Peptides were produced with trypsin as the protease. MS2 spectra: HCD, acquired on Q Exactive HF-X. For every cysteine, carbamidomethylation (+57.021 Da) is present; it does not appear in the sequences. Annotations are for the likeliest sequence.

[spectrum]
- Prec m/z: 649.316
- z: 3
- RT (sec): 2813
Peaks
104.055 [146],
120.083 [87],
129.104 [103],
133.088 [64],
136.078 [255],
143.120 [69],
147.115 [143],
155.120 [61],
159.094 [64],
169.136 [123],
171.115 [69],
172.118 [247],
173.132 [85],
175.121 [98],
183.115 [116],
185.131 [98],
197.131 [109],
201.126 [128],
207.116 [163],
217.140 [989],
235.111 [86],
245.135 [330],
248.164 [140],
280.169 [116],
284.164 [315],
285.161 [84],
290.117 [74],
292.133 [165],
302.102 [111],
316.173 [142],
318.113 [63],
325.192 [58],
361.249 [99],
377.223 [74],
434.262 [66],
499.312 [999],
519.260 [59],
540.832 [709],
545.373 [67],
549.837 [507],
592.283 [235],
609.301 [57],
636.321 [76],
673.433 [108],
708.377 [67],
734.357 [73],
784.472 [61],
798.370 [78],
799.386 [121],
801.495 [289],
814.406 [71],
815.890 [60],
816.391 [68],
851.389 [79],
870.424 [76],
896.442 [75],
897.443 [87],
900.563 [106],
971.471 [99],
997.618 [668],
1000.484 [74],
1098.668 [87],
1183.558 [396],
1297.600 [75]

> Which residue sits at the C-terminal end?
Arginine (R)

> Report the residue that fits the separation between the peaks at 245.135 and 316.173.
The observed gap, 71.038, agrees with the residue mass of alanine (A), 71.037.

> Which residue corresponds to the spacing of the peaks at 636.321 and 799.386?
Delta = 163.065; match: tyrosine (Y) (residue mass 163.063).

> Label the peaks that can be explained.
y1 +R 175.121
y3 +MK 434.262
y5 +SD 636.321
y6 +Y 799.386
y7 +A 870.424
y8 +T 971.471
y10 +PD 1183.558
y10^2 592.283
y11 +N 1297.600
y13^2 +GL 734.357
y14^2 +Y 815.890
b2 +MI 245.135
b3 +A 316.173
a2 217.140
int GLN 285.161
int AYG 292.133
int LNP 325.192
immonium M 104.055
immonium Y 136.078
y14^2 M+1 816.391

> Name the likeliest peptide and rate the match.
MIAYGLNPDTAYSDMKR (prob. 0.99)
Apparently also in the isolation window: LSTPVQQALLTK/2 at m/z 649.90, with y1 147.115, b2 201.126, y2 248.164, y3 361.249, y5 545.373, y6 673.433, y7 801.495, y8 900.563, y9 997.618, y10 1098.668